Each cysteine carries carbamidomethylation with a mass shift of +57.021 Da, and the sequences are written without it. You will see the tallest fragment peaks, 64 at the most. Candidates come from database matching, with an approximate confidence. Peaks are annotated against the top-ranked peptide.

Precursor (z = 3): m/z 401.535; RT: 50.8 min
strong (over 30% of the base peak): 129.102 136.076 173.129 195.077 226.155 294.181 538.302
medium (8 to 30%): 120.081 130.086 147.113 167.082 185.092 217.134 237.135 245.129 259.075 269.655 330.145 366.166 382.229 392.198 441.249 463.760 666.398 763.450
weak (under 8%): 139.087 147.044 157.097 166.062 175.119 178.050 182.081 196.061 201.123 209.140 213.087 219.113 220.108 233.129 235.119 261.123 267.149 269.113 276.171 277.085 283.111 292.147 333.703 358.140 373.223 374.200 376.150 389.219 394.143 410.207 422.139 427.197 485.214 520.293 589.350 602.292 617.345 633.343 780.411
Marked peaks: y(1) +K = 147.113, y(2) +F = 294.181, y(3) +F = 441.249, y(4) +P = 538.302, y(4) 2+ = 269.655, y(5) +K = 666.398, y(5) 2+ = 333.703, y(6) +P = 763.450, y(6) 2+ = 382.229, y(7) 2+ +Y = 463.760, b(2) +EM[Oxidation] = 277.085, y(1)-H2O = 129.102, y(1)-NH3 = 130.086, y(2)-H2O = 276.171, y(4)-H2O = 520.293, b(2)-CH4SO = 213.087, b(2)-H2O = 259.075, b(3)-CH4SO = 376.150, b(3)-H2O = 422.139, internal-KPF = 373.223, internal-YPK = 389.219, internal-PFF = 392.198, internal-PKPFF = 617.345, Imm-F = 120.081, Imm-Y = 136.076
Top candidate: EM[Oxidation]YPKPFFK
Assignment confidence: 99%
Protein: Immunoglobulin superfamily member 1 (IGSF1, Q8N6C5)
Stretches of unproven order: E1-M2

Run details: The specimen is from Homo sapiens. Sample details: clinical group: histologically normal; time: fetal; material: liver; extract: basic reversed-phase peptide fractionation; method: basic reversed-phase fractionation, LTQ Orbitrap Elite; fraction: 22. The peptides come from proteins digested with trypsin. Fragmentation technique: HCD.